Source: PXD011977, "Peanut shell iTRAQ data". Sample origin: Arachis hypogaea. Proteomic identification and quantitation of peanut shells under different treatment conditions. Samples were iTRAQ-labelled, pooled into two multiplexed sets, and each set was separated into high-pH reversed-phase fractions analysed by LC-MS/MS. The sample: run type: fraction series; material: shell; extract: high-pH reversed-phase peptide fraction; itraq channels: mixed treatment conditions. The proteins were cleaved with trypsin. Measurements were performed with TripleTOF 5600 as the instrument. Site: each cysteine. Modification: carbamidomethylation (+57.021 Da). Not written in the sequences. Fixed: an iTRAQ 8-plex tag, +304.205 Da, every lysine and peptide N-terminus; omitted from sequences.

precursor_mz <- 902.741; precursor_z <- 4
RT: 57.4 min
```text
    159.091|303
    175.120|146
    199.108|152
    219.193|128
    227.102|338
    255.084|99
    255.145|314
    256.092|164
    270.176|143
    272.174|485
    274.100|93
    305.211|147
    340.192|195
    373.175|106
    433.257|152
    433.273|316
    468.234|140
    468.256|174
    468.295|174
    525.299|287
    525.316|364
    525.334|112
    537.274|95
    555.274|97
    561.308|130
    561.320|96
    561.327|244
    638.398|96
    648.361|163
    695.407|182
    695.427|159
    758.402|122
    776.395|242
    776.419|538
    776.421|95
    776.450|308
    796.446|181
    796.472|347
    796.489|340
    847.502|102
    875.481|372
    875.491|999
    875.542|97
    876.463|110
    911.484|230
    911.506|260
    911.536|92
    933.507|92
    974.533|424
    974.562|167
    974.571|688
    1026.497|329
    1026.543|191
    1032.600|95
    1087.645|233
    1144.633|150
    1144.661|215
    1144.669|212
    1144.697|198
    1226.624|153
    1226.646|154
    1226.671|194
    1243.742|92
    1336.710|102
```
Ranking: {"QQSQVVIGVIDTGVWPELQSLDDTGLGPVPR": 0.99}
Theoretical neutral mass: 3606.9200 Da
Matched intensity: 47%
Bond coverage: 18 of 30
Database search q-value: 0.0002
Measured neutral mass: 3606.935 Da
Peak labels: 175.120 (y1) | 272.174 (y2) | 468.295 (y4) | 525.316 (y5) | 638.398 (y6) | 695.427 (y7) | 796.472 (y8) | 911.484 (y9) | 1226.646 (y12) | 433.273 (b1) | 561.327 (b2) | 648.361 (b3) | 776.421 (b4) | 875.491 (b5) | 974.562 (b6) | 1087.645 (b7) | 1144.661 (b8) | 1243.742 (b9) | 255.145 (y2-NH3) | 561.308 (y11-H2O++) | 1336.710 (y13-H2O) | 758.402 (b4-H2O) | 847.502 (a5) | 199.108 (internal PE-CO) | 227.102 (internal PE) | 373.175 (internal DTGV) | 159.091 (imm. W) | 305.211 (intact tag)